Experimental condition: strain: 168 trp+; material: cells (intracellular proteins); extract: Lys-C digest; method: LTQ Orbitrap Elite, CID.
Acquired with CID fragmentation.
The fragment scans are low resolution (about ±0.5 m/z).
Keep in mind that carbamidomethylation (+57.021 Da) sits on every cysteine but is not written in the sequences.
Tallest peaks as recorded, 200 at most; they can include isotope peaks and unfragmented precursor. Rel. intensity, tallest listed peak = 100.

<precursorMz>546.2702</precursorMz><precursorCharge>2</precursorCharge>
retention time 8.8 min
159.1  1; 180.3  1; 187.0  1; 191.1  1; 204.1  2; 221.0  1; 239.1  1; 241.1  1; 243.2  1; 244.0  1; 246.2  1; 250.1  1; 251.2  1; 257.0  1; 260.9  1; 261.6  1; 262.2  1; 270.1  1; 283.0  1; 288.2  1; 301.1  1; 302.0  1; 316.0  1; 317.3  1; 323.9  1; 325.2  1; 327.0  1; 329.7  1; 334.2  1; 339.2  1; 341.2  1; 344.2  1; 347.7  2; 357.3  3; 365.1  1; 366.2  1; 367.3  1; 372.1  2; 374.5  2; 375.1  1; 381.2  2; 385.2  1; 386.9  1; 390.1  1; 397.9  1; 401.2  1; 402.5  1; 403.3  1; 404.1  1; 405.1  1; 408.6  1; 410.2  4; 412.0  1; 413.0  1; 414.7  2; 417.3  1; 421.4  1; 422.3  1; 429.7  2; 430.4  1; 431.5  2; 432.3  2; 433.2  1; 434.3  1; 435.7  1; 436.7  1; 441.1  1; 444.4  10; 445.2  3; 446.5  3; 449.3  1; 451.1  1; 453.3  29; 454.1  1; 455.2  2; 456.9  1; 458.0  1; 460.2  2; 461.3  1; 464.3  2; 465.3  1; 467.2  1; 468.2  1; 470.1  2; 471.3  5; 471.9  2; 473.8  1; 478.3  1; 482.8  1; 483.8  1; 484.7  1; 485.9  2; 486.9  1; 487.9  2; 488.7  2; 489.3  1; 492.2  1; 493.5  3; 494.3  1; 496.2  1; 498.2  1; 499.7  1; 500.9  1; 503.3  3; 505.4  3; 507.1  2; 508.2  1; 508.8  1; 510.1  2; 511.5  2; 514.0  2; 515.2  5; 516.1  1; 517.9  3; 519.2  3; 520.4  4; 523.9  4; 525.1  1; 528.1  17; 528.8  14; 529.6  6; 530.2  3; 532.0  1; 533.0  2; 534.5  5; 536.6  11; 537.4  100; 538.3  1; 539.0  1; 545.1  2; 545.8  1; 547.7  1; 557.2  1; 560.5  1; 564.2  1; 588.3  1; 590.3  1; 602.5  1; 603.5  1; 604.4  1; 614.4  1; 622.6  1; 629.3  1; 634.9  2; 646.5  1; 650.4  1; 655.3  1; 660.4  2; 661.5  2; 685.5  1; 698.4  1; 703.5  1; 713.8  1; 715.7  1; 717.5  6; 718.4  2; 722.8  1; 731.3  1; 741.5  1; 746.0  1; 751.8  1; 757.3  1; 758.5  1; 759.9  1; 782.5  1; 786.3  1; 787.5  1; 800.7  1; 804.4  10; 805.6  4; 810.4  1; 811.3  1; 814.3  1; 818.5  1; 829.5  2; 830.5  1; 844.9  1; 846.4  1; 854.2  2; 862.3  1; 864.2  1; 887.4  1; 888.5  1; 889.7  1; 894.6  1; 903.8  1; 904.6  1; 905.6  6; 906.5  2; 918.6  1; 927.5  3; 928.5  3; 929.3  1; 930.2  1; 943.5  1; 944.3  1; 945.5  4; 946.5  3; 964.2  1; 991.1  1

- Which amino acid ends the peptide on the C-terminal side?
  Lysine, i.e. K.

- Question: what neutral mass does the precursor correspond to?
  The value is 1090.526 Da, the product of (m/z − 1.00728) and 2.

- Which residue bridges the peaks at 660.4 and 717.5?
  Here the gap is 57.1, a match for glycine (G) with its residue mass of 57.0.

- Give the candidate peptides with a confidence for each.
  GETSGNTQAVK
Chance of being right: 99%

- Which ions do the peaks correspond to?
  b(4)-H2O (357.3), b(5) (432.3), y(9)-H2O^2 (444.4), y(9)^2 (453.3), y(10)^2 (517.9), b(6)-H2O (528.1), precursor-H2O^2 (537.4), y(6) (660.4), y(7) (717.5), y(7) M+1 (718.4), y(8) (804.4), y(8) M+1 (805.6), b(9)-NH3 (829.5), b(9)-NH3 M+1 (830.5), y(9) (905.6), y(9) M+1 (906.5), b(10)-H2O (927.5), b(10) (945.5), b(10) M+1 (946.5)